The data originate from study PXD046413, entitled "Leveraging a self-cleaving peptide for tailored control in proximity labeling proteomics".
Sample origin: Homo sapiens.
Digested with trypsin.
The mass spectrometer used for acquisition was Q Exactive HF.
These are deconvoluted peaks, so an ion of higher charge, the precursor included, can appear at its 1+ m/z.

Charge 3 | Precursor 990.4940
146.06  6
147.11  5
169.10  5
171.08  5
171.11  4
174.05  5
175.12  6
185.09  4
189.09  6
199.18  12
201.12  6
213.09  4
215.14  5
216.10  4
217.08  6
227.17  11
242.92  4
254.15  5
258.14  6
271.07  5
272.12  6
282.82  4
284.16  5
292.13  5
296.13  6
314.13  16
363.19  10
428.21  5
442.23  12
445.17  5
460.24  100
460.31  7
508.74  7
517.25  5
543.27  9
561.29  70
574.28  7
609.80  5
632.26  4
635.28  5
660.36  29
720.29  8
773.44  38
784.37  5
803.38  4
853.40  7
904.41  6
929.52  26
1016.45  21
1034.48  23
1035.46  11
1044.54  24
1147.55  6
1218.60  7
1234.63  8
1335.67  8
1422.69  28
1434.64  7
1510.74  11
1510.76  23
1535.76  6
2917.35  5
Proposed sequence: ILGQEGDASYLASEISTW(kyn)DGVIVTPSEK
Chance of being right: 90%
Modified residues: oxidation to kynurenine on W18; Elemental formula: C130H205N31O48; Calculated mass: 2968.4553 Da; Share of listed intensity explained: 74%; Bond coverage: 16 of 27; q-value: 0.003; Protein: Interleukin enhancer-binding factor 2 (ILF2, Q12905); Residues: 329-356; Measured neutral mass: 2968.460 Da
Peak labels:
y1: 147.11
internal ST-18: 171.08
internal LG: 171.11
internal PS: 185.09
internal ST: 189.09
a2: 199.18
internal IS: 201.12
internal SE: 217.08
b2: 227.17
y2-18: 258.14
internal DGV: 272.12
internal TW(kyn): 292.13
internal PSE: 314.13
y3: 363.19
internal LGQE: 428.21
y4-18: 442.23
y4: 460.24
y5-18: 543.27
y5: 561.29
y6: 660.36
y7: 773.44
b8: 784.37
b9-18: 853.40
y9: 929.52
b10-18: 1016.45
b10: 1034.48
y10: 1044.54
b11: 1147.55
b12: 1218.60
y11: 1234.63
y12: 1335.67
y13: 1422.69